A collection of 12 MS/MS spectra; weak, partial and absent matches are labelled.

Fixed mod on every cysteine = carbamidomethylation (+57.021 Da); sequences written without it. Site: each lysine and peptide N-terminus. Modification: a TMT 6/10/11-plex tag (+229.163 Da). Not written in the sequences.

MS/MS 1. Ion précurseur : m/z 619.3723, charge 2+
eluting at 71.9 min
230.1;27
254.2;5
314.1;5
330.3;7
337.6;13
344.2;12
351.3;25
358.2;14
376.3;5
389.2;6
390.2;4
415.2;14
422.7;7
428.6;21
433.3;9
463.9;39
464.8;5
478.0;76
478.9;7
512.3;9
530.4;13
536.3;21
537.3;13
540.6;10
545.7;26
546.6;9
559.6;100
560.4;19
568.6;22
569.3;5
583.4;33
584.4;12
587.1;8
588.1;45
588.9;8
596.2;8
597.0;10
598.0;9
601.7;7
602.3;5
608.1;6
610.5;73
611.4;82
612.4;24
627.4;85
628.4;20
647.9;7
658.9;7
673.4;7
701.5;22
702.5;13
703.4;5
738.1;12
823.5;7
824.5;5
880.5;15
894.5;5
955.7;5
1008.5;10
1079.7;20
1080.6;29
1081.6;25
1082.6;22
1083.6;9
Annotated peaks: no assignments
Interpretation: no reliable match

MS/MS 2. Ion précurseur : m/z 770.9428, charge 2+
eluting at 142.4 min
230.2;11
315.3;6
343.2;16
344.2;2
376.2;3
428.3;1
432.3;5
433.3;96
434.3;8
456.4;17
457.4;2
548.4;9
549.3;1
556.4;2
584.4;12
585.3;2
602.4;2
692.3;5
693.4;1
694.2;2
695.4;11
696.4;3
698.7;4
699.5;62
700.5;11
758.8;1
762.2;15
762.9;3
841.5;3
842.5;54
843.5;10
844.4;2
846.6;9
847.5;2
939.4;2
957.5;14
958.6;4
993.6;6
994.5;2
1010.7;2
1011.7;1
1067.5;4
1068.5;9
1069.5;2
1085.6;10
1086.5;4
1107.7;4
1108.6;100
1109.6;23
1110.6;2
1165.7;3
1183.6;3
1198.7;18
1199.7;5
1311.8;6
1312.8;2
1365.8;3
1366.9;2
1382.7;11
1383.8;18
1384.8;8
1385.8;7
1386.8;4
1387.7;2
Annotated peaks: no assignments
Interpretation: unknown

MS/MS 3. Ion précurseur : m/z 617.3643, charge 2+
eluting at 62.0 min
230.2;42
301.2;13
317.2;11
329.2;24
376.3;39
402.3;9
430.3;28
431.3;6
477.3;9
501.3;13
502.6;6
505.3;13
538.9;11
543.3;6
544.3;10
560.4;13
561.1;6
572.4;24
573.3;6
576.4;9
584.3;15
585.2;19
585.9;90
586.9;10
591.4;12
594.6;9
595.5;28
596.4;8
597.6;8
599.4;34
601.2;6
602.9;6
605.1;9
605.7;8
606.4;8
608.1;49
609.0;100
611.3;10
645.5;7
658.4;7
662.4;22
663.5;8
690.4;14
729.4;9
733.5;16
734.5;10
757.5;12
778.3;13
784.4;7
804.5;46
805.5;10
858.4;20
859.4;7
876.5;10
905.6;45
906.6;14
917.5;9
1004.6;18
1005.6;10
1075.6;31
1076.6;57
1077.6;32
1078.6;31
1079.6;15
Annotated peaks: no assignments
Interpretation: none found

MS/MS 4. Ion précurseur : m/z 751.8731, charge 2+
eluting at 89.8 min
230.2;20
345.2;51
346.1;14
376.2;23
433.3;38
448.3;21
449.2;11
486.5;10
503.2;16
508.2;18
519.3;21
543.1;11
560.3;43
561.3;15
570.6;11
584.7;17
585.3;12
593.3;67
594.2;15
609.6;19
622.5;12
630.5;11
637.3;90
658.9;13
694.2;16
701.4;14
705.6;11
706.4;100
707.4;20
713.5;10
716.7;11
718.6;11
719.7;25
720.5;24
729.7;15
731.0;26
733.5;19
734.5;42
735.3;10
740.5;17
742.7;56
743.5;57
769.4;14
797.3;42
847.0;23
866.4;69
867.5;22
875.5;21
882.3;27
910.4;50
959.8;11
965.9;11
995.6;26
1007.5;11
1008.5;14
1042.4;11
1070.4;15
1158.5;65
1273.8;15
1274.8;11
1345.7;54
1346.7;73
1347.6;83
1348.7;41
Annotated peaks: no assignments
Interpretation: not identified

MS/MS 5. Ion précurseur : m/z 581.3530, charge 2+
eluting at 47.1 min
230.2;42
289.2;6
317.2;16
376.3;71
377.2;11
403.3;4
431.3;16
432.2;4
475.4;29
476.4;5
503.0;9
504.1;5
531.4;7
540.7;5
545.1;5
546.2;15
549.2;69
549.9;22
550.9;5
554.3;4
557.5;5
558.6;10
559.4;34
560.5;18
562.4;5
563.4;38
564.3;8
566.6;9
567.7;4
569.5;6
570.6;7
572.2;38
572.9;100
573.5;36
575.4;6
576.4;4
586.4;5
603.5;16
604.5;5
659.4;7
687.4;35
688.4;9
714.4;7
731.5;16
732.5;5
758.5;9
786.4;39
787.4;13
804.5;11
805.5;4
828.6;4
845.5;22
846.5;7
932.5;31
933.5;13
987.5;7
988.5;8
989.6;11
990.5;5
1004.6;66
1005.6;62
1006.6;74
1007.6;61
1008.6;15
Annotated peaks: no assignments
Interpretation: unassigned

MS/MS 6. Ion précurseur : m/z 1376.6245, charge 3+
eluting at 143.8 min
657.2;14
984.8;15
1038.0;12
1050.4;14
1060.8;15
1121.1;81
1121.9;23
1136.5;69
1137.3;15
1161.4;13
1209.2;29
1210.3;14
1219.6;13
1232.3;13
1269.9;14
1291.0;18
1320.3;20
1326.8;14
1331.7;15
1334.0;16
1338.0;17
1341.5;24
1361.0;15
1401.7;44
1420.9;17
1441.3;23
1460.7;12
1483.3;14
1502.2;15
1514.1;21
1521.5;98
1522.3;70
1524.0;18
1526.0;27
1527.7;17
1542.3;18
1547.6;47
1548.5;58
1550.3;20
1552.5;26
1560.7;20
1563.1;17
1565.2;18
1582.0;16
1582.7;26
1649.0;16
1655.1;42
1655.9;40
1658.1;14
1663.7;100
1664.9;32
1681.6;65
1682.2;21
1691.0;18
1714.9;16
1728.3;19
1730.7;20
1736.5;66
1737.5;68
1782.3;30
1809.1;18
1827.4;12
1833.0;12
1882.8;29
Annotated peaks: no assignments
Interpretation: unidentified

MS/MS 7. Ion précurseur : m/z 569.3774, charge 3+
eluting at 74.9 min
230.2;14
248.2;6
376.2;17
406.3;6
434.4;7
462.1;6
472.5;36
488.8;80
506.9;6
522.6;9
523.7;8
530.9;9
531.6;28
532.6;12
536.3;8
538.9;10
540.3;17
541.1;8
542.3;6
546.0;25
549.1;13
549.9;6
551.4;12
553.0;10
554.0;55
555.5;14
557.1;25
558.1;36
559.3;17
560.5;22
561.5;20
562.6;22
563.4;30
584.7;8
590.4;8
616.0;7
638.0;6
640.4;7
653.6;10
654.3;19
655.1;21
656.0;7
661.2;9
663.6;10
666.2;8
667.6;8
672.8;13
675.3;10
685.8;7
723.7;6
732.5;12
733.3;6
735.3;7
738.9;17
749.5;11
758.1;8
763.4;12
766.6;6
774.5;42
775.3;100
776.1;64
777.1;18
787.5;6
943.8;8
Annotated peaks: no assignments
Interpretation: unidentified

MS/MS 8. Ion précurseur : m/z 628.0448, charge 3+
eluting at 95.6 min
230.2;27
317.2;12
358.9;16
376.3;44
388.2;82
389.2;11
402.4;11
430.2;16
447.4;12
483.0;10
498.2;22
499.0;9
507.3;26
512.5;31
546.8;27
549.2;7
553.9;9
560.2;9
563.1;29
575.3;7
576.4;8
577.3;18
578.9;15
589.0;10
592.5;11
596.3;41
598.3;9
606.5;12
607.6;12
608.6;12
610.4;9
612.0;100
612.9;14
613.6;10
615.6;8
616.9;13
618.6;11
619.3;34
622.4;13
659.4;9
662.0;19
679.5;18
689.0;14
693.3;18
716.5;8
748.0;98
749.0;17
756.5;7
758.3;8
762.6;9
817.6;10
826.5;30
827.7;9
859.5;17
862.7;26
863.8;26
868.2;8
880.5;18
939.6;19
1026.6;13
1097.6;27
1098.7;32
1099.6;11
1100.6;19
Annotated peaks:
mz,ion
388.2,y4
560.2,y6 +GD
659.4,y7 +V
758.3,y8 +V
859.5,y9 +T
430.2,y9 2+
762.6,y13 2+
716.5,b2 +EK
358.9,b2 2+
512.5,b5 2+ +PPI
563.1,b6 2+ +T
662.0,b8 2+ +VV
748.0,b10 2+ +GD
622.4,p-H2O 3+
389.2,y4 13C
Interpretation: EKPPITVVGDVGGR
Estimated probability: 0.65

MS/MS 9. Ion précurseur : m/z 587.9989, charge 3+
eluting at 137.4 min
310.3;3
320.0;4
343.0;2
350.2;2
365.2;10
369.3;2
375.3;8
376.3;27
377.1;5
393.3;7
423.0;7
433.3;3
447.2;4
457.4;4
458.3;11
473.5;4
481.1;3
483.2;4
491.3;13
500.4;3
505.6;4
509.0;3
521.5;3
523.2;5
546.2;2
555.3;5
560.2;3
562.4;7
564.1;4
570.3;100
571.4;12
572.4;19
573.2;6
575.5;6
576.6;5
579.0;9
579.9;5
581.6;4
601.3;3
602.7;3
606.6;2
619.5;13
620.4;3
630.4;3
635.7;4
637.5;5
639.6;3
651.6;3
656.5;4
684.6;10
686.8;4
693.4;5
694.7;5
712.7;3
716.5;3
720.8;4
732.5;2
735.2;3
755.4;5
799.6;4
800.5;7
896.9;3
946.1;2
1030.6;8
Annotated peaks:
mz,ion
376.3,y1 +K
491.3,y2 +D
619.5,y3 +Q
732.5,y4 +L
458.3,b6 2+
1030.6,b7 +D
572.4,b8 2+ +L
377.1,y1 13C
620.4,y3 13C
Interpretation: VLCELADLQDK
Estimated probability: 0.70

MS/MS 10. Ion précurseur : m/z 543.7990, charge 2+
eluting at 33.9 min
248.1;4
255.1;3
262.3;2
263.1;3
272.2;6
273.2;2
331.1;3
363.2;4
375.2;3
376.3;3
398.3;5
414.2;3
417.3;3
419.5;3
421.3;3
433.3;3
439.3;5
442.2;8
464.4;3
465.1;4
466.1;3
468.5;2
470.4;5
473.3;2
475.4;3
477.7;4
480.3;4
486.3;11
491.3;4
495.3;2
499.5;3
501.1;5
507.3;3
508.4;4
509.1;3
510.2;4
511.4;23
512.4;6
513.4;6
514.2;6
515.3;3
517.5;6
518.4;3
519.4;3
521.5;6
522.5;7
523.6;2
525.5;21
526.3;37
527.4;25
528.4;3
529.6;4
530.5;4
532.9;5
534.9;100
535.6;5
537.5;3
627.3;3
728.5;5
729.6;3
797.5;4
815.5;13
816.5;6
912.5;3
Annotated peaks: no assignments
Interpretation: no confident match

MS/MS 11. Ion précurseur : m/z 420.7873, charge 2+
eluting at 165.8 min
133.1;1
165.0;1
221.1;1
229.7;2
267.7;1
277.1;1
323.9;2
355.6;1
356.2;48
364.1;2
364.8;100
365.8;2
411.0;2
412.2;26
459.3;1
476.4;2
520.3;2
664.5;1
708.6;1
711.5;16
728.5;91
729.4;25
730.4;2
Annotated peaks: no assignments
Interpretation: no peptide assigned

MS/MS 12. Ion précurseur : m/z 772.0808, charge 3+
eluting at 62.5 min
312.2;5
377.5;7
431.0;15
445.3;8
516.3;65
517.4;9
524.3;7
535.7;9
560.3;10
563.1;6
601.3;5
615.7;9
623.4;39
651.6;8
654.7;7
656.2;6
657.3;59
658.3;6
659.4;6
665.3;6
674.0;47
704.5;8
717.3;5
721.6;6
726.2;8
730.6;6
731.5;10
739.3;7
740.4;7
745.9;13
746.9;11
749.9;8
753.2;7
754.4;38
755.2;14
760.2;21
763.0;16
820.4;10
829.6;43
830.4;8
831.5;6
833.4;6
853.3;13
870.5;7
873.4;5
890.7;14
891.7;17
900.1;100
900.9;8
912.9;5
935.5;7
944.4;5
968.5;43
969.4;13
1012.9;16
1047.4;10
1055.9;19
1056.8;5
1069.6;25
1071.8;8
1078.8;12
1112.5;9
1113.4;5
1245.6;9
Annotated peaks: no assignments
Interpretation: not identified

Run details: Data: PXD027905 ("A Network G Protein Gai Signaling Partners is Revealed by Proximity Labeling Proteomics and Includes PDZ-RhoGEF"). In terms of species, the sample is from Homo sapiens. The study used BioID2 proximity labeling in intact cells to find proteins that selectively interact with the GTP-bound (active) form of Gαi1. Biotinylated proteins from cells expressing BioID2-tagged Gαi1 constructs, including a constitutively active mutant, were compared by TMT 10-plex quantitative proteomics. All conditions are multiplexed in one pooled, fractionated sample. The protein sample was treated with trypsin for digestion. The peptide ions were fragmented by CID; the mass spectrometer was Orbitrap Fusion. The fragment scans are low resolution (about ±0.5 m/z).